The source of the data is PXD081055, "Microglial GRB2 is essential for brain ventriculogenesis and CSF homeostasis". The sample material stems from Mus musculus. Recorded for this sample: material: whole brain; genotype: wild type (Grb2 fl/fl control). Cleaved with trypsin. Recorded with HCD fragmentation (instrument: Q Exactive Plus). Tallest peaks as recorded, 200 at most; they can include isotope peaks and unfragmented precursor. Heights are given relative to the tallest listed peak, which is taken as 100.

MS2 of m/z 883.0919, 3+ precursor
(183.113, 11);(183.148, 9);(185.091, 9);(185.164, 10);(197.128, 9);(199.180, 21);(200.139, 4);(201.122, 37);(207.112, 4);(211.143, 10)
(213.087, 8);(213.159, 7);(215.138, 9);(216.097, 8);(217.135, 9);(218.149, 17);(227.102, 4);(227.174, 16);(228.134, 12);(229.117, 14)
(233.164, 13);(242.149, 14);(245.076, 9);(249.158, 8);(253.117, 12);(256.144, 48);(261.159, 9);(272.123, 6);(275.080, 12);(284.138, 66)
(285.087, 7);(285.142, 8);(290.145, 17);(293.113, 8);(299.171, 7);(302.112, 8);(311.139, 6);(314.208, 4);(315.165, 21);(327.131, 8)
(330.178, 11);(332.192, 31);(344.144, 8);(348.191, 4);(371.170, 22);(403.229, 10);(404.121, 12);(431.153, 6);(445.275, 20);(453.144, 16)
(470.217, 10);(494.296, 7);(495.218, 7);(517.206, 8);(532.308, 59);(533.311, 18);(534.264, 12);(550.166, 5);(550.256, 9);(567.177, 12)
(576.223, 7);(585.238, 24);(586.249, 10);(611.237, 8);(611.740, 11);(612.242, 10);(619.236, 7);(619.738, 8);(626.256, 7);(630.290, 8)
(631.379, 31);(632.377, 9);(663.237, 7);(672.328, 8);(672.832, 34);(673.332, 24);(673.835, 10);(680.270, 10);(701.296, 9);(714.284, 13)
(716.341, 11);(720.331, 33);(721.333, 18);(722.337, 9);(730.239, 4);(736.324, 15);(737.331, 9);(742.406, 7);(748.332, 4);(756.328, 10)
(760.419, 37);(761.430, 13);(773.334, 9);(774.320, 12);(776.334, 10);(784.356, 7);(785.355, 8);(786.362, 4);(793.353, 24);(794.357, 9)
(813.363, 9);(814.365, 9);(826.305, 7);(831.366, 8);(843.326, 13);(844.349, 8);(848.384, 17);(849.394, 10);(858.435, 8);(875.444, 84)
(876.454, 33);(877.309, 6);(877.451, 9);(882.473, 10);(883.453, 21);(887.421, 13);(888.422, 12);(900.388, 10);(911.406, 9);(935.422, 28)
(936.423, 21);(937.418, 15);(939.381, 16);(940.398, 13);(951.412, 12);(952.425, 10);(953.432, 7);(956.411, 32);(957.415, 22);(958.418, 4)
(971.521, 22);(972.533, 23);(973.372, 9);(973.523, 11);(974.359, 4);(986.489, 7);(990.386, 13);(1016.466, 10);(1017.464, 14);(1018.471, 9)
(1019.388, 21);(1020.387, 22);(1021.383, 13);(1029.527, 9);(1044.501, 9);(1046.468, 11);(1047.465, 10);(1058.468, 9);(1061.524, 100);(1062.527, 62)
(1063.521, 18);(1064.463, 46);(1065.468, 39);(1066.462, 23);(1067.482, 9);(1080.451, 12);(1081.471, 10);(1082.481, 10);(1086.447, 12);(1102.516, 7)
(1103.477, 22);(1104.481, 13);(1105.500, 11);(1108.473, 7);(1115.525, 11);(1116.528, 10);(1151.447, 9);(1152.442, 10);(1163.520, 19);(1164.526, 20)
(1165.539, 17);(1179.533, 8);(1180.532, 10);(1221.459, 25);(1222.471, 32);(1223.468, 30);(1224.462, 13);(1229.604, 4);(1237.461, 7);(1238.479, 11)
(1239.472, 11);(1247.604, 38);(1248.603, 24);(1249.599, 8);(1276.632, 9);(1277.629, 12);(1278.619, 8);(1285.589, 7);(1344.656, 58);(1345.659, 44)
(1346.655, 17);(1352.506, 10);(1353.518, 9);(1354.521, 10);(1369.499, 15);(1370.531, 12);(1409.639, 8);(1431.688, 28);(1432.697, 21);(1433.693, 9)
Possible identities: {"ILNC(cam)EYYFISPWWDEVSLNAK": "99%"}
Elemental formula: C125H175N27O35S | Error: +2.8 ppm | Intensity explained: 49% | Source protein: Calcium/calmodulin-dependent protein kinase type IV (Camk4, P08414) | Organism: Mus musculus | Order not fixed by the main ion series: N3-E5, A20-K21
Peak assignments: 218.149 -> y2, 332.192 -> y3, 445.275 -> y4, 532.308 -> y5, 631.379 -> y6, 760.419 -> y7, 875.444 -> y8, 1061.524 -> y9, 1247.604 -> y10, 1344.656 -> y11, 672.832 -> y11^2, 1431.688 -> y12, 716.341 -> y12^2, 227.174 -> b2, 630.290 -> b5, 793.353 -> b6, 956.411 -> b7, 1103.477 -> b8, 200.139 -> y2-H2O, 201.122 -> y2-NH3, 315.165 -> y3-NH3, 742.406 -> y7-H2O, 1044.501 -> y9-NH3, 939.381 -> b7-NH3, 1285.589 -> b10-H2O, 199.180 -> a2, 185.091 -> internal SP, 228.134 -> internal LN, 229.117 -> internal EV, 233.164 -> internal FI-CO, 245.076 -> internal DE, 256.144 -> internal PW-CO, 261.159 -> internal FI, 275.080 -> internal NC(cam), 284.138 -> internal PW, 293.113 -> internal EY, 299.171 -> internal LNA, 302.112 -> internal WD, 311.139 -> internal YF, 327.131 -> internal YY, 330.178 -> internal FIS-H2O, 344.144 -> internal DEV, 348.191 -> internal FIS, 371.170 -> internal SPW, 404.121 -> internal NC(cam)E, 431.153 -> internal WDE, 453.144 -> internal C(cam)EY, 470.217 -> internal PWW, 517.206 -> internal LNC(cam)E, 714.284 -> internal PWWDE, 285.142 -> internal PW M+1, 533.311 -> y5 M+1, 632.377 -> y6 M+1, 673.332 -> y11^2 M+1, 673.835 -> y11^2 M+2, 794.357 -> b6 M+1, 876.454 -> y8 M+1, 877.451 -> y8 M+2, 957.415 -> b7 M+1, 958.418 -> b7 M+2, 1062.527 -> y9 M+1, 1063.521 -> y9 M+2, 1104.481 -> b8 M+1, 1248.603 -> y10 M+1, 1249.599 -> y10 M+2, 1345.659 -> y11 M+1, 1346.655 -> y11 M+2, 1432.697 -> y12 M+1, 1433.693 -> y12 M+2